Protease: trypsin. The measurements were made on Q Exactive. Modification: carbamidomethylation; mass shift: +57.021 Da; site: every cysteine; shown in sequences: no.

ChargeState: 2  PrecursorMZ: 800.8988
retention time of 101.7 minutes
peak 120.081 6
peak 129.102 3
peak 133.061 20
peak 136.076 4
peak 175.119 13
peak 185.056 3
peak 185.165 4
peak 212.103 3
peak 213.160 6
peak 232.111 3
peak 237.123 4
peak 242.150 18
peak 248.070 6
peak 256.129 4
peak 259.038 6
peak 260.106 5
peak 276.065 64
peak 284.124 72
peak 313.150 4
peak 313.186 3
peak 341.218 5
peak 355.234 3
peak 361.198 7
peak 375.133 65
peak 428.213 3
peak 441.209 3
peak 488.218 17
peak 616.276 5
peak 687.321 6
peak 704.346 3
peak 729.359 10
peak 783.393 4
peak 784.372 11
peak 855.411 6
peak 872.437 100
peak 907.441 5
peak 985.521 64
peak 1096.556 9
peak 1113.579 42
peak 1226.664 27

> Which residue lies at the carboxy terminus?
R (arginine).

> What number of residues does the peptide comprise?
13 residues.

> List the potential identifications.
DCVLQLAPNTQWR
Conf.: secure
Other candidates: none

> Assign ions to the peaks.
y1 = 175.119, y2 = 361.198, y5 = 704.346, y7 = 872.437, y8 = 985.521, y9 = 1113.579, y10 = 1226.664, b2 = 276.065, b3 = 375.133, b4 = 488.218, b5 = 616.276, b6 = 729.359, y5-NH3 = 687.321, y6-H2O = 783.393, y6-NH3 = 784.372, y7-NH3 = 855.411, y7-NH3^2+ = 428.213, y9-NH3 = 1096.556, a2 = 248.070, int. VL-CO = 185.165, int. PN = 212.103, int. VL = 213.160, int. CV-CO = 232.111, int. LQ = 242.150, int. CV = 260.106, int. PNT = 313.150, int. QLA = 313.186, int. VLQ = 341.218, int. LQL = 355.234, int. PNTQ = 441.209

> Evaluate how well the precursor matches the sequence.
From the calculated m/z, 800.8987, an error of +0.2 ppm follows.

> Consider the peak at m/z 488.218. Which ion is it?
mz=488.218; ion=b4; description=the first 4 residues (DCVL), charge 1+

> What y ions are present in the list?
y1, y2, y5, y7, y8, y9 and y10.

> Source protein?
Chitinase domain-containing protein 1 (chid1, A0A8C4EY49), residues 275 to 287.